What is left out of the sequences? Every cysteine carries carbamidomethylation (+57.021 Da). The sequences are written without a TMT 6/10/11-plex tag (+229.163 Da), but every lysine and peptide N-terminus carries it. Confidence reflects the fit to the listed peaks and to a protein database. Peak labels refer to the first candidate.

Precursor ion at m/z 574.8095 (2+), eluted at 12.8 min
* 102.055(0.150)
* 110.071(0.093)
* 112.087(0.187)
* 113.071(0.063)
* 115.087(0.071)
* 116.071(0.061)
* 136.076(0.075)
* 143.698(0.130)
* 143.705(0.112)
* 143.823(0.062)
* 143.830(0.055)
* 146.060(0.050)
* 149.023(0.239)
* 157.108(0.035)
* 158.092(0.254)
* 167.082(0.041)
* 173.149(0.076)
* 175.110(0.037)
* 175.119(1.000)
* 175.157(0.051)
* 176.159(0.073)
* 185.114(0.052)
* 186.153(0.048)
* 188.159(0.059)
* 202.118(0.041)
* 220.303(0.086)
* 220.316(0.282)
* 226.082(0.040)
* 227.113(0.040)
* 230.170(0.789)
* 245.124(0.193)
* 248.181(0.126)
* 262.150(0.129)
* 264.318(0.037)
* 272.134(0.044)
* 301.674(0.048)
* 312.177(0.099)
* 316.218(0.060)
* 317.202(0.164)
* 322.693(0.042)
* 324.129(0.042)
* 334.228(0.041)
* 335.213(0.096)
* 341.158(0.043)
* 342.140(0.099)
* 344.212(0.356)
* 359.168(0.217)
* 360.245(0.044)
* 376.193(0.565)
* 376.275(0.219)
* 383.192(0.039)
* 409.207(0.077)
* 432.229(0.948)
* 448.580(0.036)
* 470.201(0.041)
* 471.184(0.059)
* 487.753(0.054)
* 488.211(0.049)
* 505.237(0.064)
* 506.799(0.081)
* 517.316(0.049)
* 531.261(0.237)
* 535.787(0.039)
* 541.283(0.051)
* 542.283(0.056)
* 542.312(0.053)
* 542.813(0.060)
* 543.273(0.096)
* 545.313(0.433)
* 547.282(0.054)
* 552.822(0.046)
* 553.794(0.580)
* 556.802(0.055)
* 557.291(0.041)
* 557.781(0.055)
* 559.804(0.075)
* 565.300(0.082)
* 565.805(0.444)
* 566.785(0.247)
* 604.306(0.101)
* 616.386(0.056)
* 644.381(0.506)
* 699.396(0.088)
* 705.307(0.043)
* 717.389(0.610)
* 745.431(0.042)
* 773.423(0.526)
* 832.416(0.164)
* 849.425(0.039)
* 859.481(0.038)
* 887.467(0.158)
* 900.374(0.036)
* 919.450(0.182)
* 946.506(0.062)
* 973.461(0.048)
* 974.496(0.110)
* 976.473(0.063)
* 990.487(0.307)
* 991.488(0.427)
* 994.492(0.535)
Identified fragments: y1 at 175.119, y2 at 262.150, y3 at 376.193, y4 at 505.237, y5 at 604.306, y6 at 717.389, y7 at 832.416, b1 at 317.202, b2 at 432.229, b3 at 545.313, b4 at 644.381, b5 at 773.423, b6 at 887.467, b7 at 974.496, y1-H2O at 157.108, y1-NH3 at 158.092, y2-NH3 at 245.124, y3-NH3 at 359.168, y4-NH3 at 488.211, a3 at 517.316, a4 at 616.386, a5 at 745.431, a7 at 946.506, prec-H2O^2 at 565.805, Imm-E at 102.055, Imm-R-NH3 at 112.087, tag ion at 230.170
Match: SDIVENSR
Assignment confidence: firm
Modifications: only the fixed ones | Molecular formula: C44[13C]4H82N13[15N]O18 | Precursor error: +0.7 ppm | Share of listed intensity explained: 52% | Cleavages seen: 7 of 7 | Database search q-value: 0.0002

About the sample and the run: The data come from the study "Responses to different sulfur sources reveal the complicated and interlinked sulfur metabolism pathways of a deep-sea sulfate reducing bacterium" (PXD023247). The sample was obtained from Oceanidesulfovibrio marinus. A sulfate-reducing bacterium isolated from deep-sea cold seep sediment was grown in sulfate-reducing medium with different added sulfur sources (sulfate, thiosulfate, sulfite, sulfide) or incubated in situ at a cold seep versus the laboratory, and its proteome was compared by TMT-labelled quantitative proteomics. The runs are high-pH reverse-phase fractions of a pooled TMT-labelled peptide mixture. The sample: run type: fraction series; strain: CS1; material: cells. Peptides were generated by digestion with trypsin. The fragmentation method was HCD, and the measurements were made on Q Exactive Plus.